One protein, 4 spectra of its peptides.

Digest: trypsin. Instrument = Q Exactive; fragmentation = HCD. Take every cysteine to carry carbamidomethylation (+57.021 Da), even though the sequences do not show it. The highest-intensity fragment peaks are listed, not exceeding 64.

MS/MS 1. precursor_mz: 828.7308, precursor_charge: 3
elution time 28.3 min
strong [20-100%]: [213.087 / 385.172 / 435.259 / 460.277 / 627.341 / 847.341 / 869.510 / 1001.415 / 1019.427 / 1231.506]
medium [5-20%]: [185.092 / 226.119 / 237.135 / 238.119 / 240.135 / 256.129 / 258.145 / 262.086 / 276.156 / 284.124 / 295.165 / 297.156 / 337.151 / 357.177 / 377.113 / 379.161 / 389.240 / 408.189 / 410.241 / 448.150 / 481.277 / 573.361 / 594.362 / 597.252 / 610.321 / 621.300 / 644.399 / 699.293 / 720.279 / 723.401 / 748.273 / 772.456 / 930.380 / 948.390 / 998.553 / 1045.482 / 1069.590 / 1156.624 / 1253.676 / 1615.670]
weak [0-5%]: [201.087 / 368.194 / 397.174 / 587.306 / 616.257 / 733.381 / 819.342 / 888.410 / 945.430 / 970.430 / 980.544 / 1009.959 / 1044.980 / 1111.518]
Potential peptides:
1) TCDAYHVTAPDPSAEPQAIAIEK 0.99
Annotation:
m/z 185.092: internal PS
m/z 201.087: internal AE
m/z 213.087: internal PD
m/z 226.119: internal PQ
m/z 237.135: internal HV
m/z 238.119: internal PSA-H2O
m/z 256.129: internal PSA
m/z 258.145: y2-H2O
m/z 262.086: b2
m/z 276.156: y2
m/z 284.124: internal APD
m/z 297.156: internal PQA
m/z 377.113: b3
m/z 385.172: internal TAPD
m/z 389.240: y3
m/z 397.174: internal PDPS
m/z 410.241: internal PQAI
m/z 435.259: y8²⁺
m/z 448.150: b4
m/z 460.277: y4
m/z 481.277: internal PQAIA
m/z 573.361: y5
m/z 594.362: internal PQAIAI
m/z 597.252: internal PDPSAE
m/z 616.257: b11²⁺
m/z 627.341: y12²⁺
m/z 644.399: y6
m/z 699.293: b13-H2O²⁺
m/z 720.279: a6
m/z 733.381: y14²⁺
m/z 748.273: b6
m/z 772.456: y7
m/z 819.342: a7
m/z 847.341: b7
m/z 869.510: y8
m/z 930.380: b8-H2O
m/z 948.390: b8
m/z 980.544: y9-H2O
m/z 998.553: y9
m/z 1001.415: b9-H2O
m/z 1019.427: b9
m/z 1069.590: y10
m/z 1156.624: y11
m/z 1231.506: b11
m/z 1253.676: y12
m/z 1615.670: b15

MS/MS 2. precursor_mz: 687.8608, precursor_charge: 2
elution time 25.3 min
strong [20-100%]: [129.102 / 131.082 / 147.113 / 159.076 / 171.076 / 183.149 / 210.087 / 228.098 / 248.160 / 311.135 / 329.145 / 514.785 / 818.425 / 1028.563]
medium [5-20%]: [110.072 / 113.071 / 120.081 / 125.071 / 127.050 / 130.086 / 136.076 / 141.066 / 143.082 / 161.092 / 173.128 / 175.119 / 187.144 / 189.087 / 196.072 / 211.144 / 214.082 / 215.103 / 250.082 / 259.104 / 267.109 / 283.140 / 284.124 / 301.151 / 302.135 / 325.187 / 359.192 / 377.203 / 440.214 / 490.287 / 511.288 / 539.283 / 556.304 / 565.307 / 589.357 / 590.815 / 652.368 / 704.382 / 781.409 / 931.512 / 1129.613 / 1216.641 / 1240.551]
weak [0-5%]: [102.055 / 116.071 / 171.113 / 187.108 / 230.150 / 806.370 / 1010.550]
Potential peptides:
1) GTSTPLNDVIETK 0.99
Annotation:
m/z 102.055: immonium E
m/z 129.102: y1-H2O
m/z 130.086: y1-NH3
m/z 131.082: a2
m/z 141.066: b2-H2O
m/z 147.113: y1
m/z 159.076: b2
m/z 161.092: internal TS-CO
m/z 171.076: internal TS-H2O
m/z 183.149: internal PL-CO
m/z 187.108: internal DV-CO
m/z 189.087: internal TS
m/z 211.144: internal PL
m/z 215.103: internal DV
m/z 228.098: b3-H2O
m/z 230.150: y2-H2O
m/z 248.160: y2
m/z 325.187: internal PLN
m/z 329.145: b4-H2O
m/z 359.192: y3-H2O
m/z 377.203: y3
m/z 440.214: internal PLND
m/z 490.287: y4
m/z 514.785: y9²⁺
m/z 539.283: b6-H2O
m/z 556.304: y10-H2O²⁺
m/z 565.307: y10²⁺
m/z 589.357: y5
m/z 652.368: internal PLNDVI
m/z 704.382: y6
m/z 818.425: y7
m/z 931.512: y8
m/z 1010.550: y9-H2O
m/z 1028.563: y9
m/z 1129.613: y10
m/z 1216.641: y11

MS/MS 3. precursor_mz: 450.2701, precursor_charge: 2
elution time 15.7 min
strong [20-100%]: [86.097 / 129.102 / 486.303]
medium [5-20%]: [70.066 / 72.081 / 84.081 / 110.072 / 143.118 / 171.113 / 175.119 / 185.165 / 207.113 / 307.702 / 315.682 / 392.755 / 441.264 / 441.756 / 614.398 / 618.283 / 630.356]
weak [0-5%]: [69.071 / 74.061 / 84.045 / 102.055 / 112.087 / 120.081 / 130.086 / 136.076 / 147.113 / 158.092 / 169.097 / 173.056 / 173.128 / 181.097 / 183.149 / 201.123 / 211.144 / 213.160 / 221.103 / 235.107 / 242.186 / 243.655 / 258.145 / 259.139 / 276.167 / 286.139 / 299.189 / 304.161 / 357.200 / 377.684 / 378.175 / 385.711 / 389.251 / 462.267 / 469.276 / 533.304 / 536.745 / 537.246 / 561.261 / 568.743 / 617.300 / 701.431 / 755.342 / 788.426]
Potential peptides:
1) N[+0.9840]GIKPITR 0.99
Annotation:
m/z 70.066: immonium P
m/z 74.061: immonium T
m/z 84.081: immonium K-NH3
m/z 86.097: immonium L/I
m/z 112.087: immonium R-NH3
m/z 143.118: internal GI-CO
m/z 158.092: y1-NH3
m/z 171.113: internal GI
m/z 173.056: b2
m/z 175.119: y1
m/z 183.149: internal PI-CO
m/z 211.144: internal PI
m/z 242.186: internal IK
m/z 243.655: y4²⁺
m/z 258.145: a3
m/z 259.139: y2-NH3
m/z 276.167: y2
m/z 286.139: b3
m/z 299.189: y5-NH3²⁺
m/z 307.702: y5²⁺
m/z 389.251: y3
m/z 392.755: y7²⁺
m/z 441.264: parent-H2O²⁺
m/z 441.756: parent-NH3²⁺
m/z 469.276: y4-NH3
m/z 486.303: y4
m/z 614.398: y5

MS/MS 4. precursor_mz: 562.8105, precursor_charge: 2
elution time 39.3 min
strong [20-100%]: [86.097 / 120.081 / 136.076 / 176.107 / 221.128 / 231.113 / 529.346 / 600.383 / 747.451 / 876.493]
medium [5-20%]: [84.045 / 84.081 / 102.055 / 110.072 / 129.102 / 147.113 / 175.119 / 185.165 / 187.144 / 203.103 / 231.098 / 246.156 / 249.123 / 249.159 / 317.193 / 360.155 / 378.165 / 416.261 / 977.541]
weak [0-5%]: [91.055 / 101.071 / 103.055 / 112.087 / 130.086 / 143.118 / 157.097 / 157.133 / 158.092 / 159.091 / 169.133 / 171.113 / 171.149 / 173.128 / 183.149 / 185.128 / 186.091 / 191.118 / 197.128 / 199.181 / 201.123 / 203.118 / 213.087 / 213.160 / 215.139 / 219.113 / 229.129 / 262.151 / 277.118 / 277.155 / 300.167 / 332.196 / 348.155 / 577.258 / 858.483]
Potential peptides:
1) FTQ[+0.9840]FALVAAR 0.99
Annotation:
m/z 86.097: immonium L/I
m/z 112.087: immonium R-NH3
m/z 120.081: immonium F
m/z 143.118: internal VA-CO
m/z 157.133: internal AL-CO
m/z 158.092: y1-NH3
m/z 171.113: internal VA
m/z 175.119: y1
m/z 185.128: internal AL
m/z 185.165: internal LV-CO
m/z 191.118: internal FA-CO
m/z 203.103: internal TQ[+0.9840]-CO
m/z 213.087: internal TQ[+0.9840]-H2O
m/z 213.160: internal LV
m/z 219.113: internal FA
m/z 221.128: a2
m/z 229.129: y2-NH3
m/z 231.098: internal TQ[+0.9840]
m/z 231.113: b2-H2O
m/z 246.156: y2
m/z 249.123: b2
m/z 277.118: internal Q[+0.9840]F
m/z 300.167: y3-NH3
m/z 317.193: y3
m/z 332.196: internal FAL
m/z 348.155: internal Q[+0.9840]FA
m/z 360.155: b3-H2O
m/z 378.165: b3
m/z 416.261: y4
m/z 529.346: y5
m/z 600.383: y6
m/z 747.451: y7
m/z 876.493: y8
m/z 977.541: y9

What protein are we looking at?
3-oxoacyl-[acyl-carrier-protein] synthase 2 (fabF, B5Y774, Coprothermobacter proteolyticus).

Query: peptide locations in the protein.
NGIKPITR (31-38), FTQFALVAAR (69-78), TCDAYHVTAPDPSAEPQAIAIEK (256-278), GTSTPLNDVIETK (297-309).

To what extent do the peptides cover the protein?
Covered: 54 of 406 residues = 13%.